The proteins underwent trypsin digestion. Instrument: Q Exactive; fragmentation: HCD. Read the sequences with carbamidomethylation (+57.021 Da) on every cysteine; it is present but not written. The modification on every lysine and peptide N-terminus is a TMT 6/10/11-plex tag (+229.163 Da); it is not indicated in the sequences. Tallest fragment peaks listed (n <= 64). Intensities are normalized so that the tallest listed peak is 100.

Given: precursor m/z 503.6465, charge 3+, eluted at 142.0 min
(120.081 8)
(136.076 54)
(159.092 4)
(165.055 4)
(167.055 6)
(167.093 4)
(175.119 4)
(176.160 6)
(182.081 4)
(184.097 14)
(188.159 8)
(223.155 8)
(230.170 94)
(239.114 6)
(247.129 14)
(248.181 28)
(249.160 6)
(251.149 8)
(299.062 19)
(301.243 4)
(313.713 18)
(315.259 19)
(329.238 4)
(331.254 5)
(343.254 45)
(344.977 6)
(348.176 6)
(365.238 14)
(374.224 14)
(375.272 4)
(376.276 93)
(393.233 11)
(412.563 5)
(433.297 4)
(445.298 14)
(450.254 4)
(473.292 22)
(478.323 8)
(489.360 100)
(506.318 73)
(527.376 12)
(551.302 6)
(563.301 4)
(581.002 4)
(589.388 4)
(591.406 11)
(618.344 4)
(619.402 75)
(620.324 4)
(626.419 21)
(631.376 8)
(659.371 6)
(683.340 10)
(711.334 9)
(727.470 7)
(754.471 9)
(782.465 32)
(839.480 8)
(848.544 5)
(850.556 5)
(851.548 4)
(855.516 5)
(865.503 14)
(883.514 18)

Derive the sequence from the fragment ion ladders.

For the precursor at m/z 503.6465 in charge state 3+, the neutral mass is 1507.918 Da.

y series (read from the C-terminus; start 19.018, water plus a proton):
y1 376.276: +357.258 = K(+229.16)
y2 489.360: +113.084 = L/I
y3 626.419: +137.059 = H
y4 727.470: +101.051 = T
Going from the last y ion to the whole peptide (MH+): 781.45 = a stretch of undetermined residues

b ions in order from the N-terminus, measured from a proton (1.007):
b1 343.254: +342.247 = L/I with the terminal +229.16
b2 506.318: +163.064 = Y
b3 619.402: +113.084 = L/I
b4 782.465: +163.063 = Y
b5 883.514: +101.049 = T
(MH+ - H2O) less the final b ion: 607.40 = a stretch of undetermined residues

Matched to IYLYTHLK, 1507.917 Da calc. The masses do not tell L from I, so that choice is not read from the ladders.

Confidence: 99%
Matched peaks: 136.076 [immonium Y]; 223.155 [int HL-CO]; 230.170 [whole tag]; 239.114 [int TH]; 251.149 [int HL]; 313.713 [y3^2+]; 315.259 [a1]; 343.254 [b1]; 376.276 [y1]; 478.323 [a2]; 489.360 [y2]; 506.318 [b2]; 591.406 [a3]; 619.402 [b3]; 626.419 [y3]; 727.470 [y4]; 754.471 [a4]; 782.465 [b4]; 855.516 [a5]; 865.503 [b5-H2O]; 883.514 [b5]